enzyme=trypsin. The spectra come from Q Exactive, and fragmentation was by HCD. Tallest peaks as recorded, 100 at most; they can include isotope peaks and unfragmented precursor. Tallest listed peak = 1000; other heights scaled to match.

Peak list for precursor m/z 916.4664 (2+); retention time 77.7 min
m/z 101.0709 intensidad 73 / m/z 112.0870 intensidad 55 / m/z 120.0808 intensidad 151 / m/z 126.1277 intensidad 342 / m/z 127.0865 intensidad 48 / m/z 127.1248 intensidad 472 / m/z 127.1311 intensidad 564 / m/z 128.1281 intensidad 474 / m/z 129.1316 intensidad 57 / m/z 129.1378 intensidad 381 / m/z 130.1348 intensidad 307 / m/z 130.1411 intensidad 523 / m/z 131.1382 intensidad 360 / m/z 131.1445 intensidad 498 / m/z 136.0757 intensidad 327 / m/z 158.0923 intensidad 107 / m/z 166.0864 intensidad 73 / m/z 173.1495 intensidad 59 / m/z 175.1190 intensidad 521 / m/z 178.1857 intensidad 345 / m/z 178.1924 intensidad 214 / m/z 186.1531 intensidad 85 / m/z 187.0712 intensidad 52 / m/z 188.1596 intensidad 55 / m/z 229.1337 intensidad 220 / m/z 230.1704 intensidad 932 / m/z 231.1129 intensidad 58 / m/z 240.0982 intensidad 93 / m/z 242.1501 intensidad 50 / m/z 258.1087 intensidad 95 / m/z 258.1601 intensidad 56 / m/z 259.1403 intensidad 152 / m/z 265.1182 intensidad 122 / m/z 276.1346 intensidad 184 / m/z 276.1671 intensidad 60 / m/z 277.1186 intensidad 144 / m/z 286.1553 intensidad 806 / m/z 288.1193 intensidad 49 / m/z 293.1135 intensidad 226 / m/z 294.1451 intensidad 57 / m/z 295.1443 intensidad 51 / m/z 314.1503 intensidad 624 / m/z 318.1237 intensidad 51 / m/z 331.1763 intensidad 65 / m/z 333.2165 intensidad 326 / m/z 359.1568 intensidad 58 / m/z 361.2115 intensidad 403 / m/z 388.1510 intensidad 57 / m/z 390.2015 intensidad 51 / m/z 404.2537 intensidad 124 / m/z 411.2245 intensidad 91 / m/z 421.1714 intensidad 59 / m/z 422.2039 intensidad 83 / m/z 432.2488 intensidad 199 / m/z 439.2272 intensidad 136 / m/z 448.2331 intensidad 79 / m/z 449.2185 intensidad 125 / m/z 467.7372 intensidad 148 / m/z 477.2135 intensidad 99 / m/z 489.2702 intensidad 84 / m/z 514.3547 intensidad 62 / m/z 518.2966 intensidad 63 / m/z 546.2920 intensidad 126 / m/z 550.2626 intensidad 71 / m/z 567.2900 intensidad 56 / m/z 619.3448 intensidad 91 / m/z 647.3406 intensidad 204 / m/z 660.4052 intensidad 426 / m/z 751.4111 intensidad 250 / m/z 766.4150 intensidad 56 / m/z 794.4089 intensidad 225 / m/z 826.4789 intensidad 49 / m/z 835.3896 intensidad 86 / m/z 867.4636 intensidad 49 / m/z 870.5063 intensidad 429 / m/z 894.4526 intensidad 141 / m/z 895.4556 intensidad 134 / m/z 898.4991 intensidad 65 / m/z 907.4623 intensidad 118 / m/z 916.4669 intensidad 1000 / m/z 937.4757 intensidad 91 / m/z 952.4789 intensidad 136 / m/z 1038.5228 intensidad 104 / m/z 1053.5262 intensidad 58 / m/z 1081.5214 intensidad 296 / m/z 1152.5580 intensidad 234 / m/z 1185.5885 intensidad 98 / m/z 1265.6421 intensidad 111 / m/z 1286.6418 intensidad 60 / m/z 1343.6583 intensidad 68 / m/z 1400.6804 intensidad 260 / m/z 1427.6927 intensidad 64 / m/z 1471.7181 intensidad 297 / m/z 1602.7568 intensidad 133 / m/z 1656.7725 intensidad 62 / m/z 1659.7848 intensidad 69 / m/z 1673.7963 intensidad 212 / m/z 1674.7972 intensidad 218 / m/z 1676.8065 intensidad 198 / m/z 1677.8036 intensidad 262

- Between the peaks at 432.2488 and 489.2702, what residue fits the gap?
  Gap: 57.0214 | Match: glycine (G) | Residue mass: 57.0215

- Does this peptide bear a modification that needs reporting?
  Yes. To report: a TMT 6/10/11-plex tag on the N-terminus.

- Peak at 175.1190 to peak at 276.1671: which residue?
  Peak-to-peak difference 101.0481; matches threonine (T), residue mass 101.0477.

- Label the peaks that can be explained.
  175.1190 = y1 +R, 276.1671 = y2 +T, 439.2272 = y3 +Y, 567.2900 = y4 +Q, 751.4111 = y6 +AL, 937.4757 = y8 +GE, 1038.5228 = y9 +T, 1185.5885 = y10 +F, 1286.6418 = y11 +T, 1343.6583 = y12 +G, 1400.6804 = y13 +G, 1471.7181 = y14 +A, 361.2115 = b1 +[TMT6plex]-M, 432.2488 = b2 +A, 489.2702 = b3 +G, 546.2920 = b4 +G, 647.3406 = b5 +T, 794.4089 = b6 +F, 952.4789 = b8 +TG, 1081.5214 = b9 +E, 1152.5580 = b10 +A, 1265.6421 = b11 +L, 158.0923 = y1-NH3, 258.1601 = y2-H2O, 259.1403 = y2-NH3, 422.2039 = y3-NH3, 550.2626 = y4-NH3, 333.2165 = a1, 404.2537 = a2, 518.2966 = a4, 619.3448 = a5, 766.4150 = a6, 1053.5262 = a9, 907.4623 = parent-H2O++, 916.4669 = parent++, 240.0982 = internal-GEA-H2O, 258.1087 = internal-GEA, 288.1193 = internal-TGE, 359.1568 = internal-TGEA, 101.0709 = imm Q, 112.0870 = imm R-NH3, 120.0808 = imm F, 136.0757 = imm Y, 230.1704 = cleaved tag, 126.1277 = reporter, 127.1248 = reporter, 127.1311 = reporter, 128.1281 = reporter, 129.1316 = reporter, 129.1378 = reporter, 130.1348 = reporter, 130.1411 = reporter, 131.1382 = reporter, 131.1445 = reporter

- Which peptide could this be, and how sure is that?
  [TMT6plex]-MAGGTFTGEALQYTR (99%)

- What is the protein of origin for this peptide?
  Collagen alpha-1(VI) chain (COL6A1, P12109), residues 697 to 711.

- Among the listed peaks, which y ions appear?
  y1, y2, y3, y4, y6, y8, y9, y10, y11, y12, y13 and y14.